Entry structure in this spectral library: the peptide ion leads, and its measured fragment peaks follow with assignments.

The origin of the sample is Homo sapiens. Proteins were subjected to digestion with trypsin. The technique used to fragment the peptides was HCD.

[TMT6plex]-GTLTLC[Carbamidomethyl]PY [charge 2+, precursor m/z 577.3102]
110.071 4
116.016 6
116.070 1
120.081 10
133.043 36 C(cam) immonium
133.086 1
135.061 1
136.076 12 Y immonium
139.087 1
143.118 3
155.126 1
156.077 3
156.123 1
157.133 1
158.092 1
159.077 1
159.092 2
165.055 1
167.081 2
173.150 2
175.119 5
176.159 1
182.081 5 y1+
183.113 1
187.071 3
187.144 2 int TL-CO
213.069 4
215.139 1 int TL
223.083 1
227.918 1
229.167 1
230.096 2 int C[Carbamidomethyl]P-CO
230.170 21 tag ion
233.128 4
240.080 1
241.065 3
244.093 2
244.149 4
245.181 7
247.108 10
248.181 4
258.091 1 int C[Carbamidomethyl]P
259.107 2
270.165 1
275.103 6
278.686 1
279.134 100 y2+
287.192 5 b1+
292.684 2
311.171 1
312.178 1
334.196 1
335.230 1
342.076 4
343.255 2
344.214 2
360.086 3
360.245 6 a2+
370.230 1 b2-H2O+
376.276 15
385.118 1
388.239 24 b2+
404.147 2
413.113 3
421.154 4 y3-H2O+
423.226 7
439.165 3 y3+
444.221 1
457.298 2
461.167 3
463.308 7
473.329 11 a3+
483.313 2 b3-H2O+
490.193 1
501.324 42 b3+
518.188 1
523.344 22
558.340 15
558.378 2
574.376 16 a4+
584.361 33 b4-H2O+
601.379 2
602.371 97 b4+
636.428 2
638.306 1
643.434 3
664.386 1
669.451 3
671.432 3
687.460 17 a5+
693.450 2
697.445 11 b5-H2O+
714.471 2
715.455 31 b5+
732.481 5
750.474 2
784.475 8
785.379 1
847.490 21 a6+
875.487 8 b6+
Match probability: 99%

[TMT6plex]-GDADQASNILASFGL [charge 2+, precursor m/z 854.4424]
120.081 70 F immonium
136.076 28
159.076 8 int AS
175.119 8
187.071 6 int DA
187.109 7
189.124 14 y2+
202.082 11 int SN
207.113 25
211.057 6
215.105 6
215.141 7
227.908 15
227.923 9
230.171 39 tag ion
240.077 13
240.098 9
248.180 8
254.150 10
303.158 8
330.093 7
358.674 27
376.276 29
386.204 8 int ASNI
394.194 40
402.220 16 b2+
428.706 9
429.200 6
437.708 11
473.255 8 b3+
473.328 11
485.728 10
505.322 9
513.355 7
551.273 25
560.334 9
588.284 46 b4+
697.777 6
716.342 43 b5+
759.385 7 a6+
787.381 32 b6+
856.399 16 b7-H2O+
866.192 7
874.412 22 b7+
960.459 8 a8+
970.444 13 b8-H2O+
988.454 100 b8+
1049.775 7
1073.548 12 a9+
1101.541 28 b9+
1160.789 7
Match probability: 99%

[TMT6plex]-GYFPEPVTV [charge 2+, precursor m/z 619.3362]
118.086 9 y1+
119.081 1
120.081 5 F immonium
141.102 2
155.118 2
156.102 1
158.092 1
169.097 1
169.133 35 int PV-CO
173.128 14
175.119 3
183.113 1
185.165 1
186.088 1
197.128 18 int PV
199.108 3 int PE-CO
201.123 34 y2-H2O+
213.160 1
215.139 1
219.134 35 y2+
227.103 9 int PE
229.118 11
230.113 1
230.170 7 tag ion
238.118 2
254.150 2
256.129 2
259.197 1 a1+
272.160 1
280.165 5 int PVT-H2O
287.192 10 b1+
298.176 10 int PVT
300.191 3 y3-H2O+
324.156 3 int PEP
326.146 2
328.187 4
343.173 2
347.692 3
360.200 3
397.244 3 y4-H2O+
415.255 2 y4+
422.260 15 a2+
449.271 1
450.255 44 b2+
473.283 2
553.337 1
560.315 6
569.329 27 a3+
596.318 1
597.323 100 b3+
650.385 2
659.384 4
666.382 1 a4+
694.376 7 b4+
730.421 5
779.431 1
795.424 38 a5+
823.419 95 b5+
844.506 1
876.484 2
920.471 4 b6+
930.538 1
931.535 2
991.543 6 a7+
1019.538 2 b7+
1098.624 2
1099.630 2
Match probability: 99%

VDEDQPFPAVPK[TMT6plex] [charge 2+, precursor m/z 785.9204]
110.071 4
120.081 3 F immonium
133.061 2
136.076 4
141.102 3 int PA-CO
156.077 2
159.092 1
169.097 15 int PA
169.134 1 int VP-CO
175.119 4
175.156 1
183.149 1
187.108 4 a2+
197.128 1 int VP
199.071 1
208.108 2
209.092 1
211.144 1
212.139 2
215.103 10 b2+
216.098 1 int DQ-CO
217.082 4 int DE-CO
217.134 9 int PF-CO
226.082 1
227.066 5 int DE-H2O
229.167 1
230.170 17 tag ion
240.135 5
240.171 3
244.093 8 int DQ
245.077 10 int DE
245.128 10 int PF
262.103 2
268.166 9 int PAV
298.140 1
301.243 2
312.155 2
316.166 2 int FPA
316.202 1
317.150 1
326.133 2 b3-H2O+
329.239 3
337.115 1
338.099 1
339.203 3
342.094 1 int DED-H2O
342.181 2 int PFP
344.145 3 b3+
355.124 2 int EDQ-H2O
359.120 2
360.104 5 int DED
370.747 2
373.135 2 int EDQ
376.276 10 y1+
377.130 3
393.234 3
400.276 2
413.219 5 int PFPA
441.162 2 b4-H2O+
459.173 4 b4+
459.224 1
470.152 2
472.325 2
473.329 100 y2+
476.198 2
484.292 2 y7-NH3++
488.163 2 int DEDQ
490.319 1
492.301 2
496.253 1
498.340 2
512.286 2 int PFPAV
529.295 2
547.831 1
572.397 9 y3+
587.233 1 b5+
591.368 1
600.368 2
628.362 2
643.437 4 y4+
662.406 1
703.291 1
740.487 29 y5+
753.355 1
812.464 1
887.557 2 y6+
984.607 5 y7+
1072.546 1
1079.522 3
1242.653 2
1341.688 1
1412.717 1
1413.726 4
1416.750 1
Match probability: 99%